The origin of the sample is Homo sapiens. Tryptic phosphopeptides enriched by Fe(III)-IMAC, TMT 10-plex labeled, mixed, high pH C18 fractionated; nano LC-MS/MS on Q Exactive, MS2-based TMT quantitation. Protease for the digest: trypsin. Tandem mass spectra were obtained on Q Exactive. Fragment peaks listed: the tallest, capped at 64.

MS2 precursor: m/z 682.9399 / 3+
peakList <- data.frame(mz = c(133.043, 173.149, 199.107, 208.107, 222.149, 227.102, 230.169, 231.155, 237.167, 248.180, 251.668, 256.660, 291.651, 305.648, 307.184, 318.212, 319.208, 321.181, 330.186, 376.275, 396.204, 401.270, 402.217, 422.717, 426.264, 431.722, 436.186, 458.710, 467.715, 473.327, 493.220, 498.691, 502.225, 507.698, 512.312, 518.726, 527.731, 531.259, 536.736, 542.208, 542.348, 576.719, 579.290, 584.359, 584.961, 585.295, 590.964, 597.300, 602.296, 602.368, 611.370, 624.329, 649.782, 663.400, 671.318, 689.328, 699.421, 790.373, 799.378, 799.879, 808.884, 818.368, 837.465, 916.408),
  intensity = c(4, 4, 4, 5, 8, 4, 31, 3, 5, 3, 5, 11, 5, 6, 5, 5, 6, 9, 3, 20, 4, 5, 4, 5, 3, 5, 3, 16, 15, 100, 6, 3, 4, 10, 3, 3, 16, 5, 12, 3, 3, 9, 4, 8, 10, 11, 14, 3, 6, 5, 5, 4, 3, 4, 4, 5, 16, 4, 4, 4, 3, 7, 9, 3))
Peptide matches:
  (+229.16)-GRS(+79.97)EC(+57.02)DS(+79.97)S(+79.97)PEPK(+229.16), probability 0.99
Modifications: a TMT 6/10/11-plex tag on the N-terminus, phosphorylation on S3, carbamidomethylation on C5, phosphorylation on S7, phosphorylation on S8 and a TMT 6/10/11-plex tag on K12
Molecular formula: C68[13C]8H128N19[15N]2O36P3S
Error: +0.3 ppm
Share of listed intensity explained: 53%
Cleavages seen: 7 of 11
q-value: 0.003
Taxon: Homo sapiens
Order not shown by the fragments: G1-R2, E4-D6
Interpreted peaks: 133.043 = imm. C(cam) | 199.107 = internal-PE-CO | 222.149 = b2++ | 227.102 = internal-PE | 230.169 = whole tag | 237.167 = y2++ | 256.660 = b3-H3PO4++ | 305.648 = b3++ | 321.181 = b4-H3PO4++ | 376.275 = y1 | 426.264 = b2-NH3 | 458.710 = b6-H3PO4++ | 473.327 = y2 | 498.691 = b6-H2O++ | 507.698 = b6++ | 512.312 = b3-H3PO4 | 542.208 = b7-H3PO4++ | 584.359 = y3-H2O | 602.368 = y3 | 699.421 = y4 | 916.408 = b6-H3PO4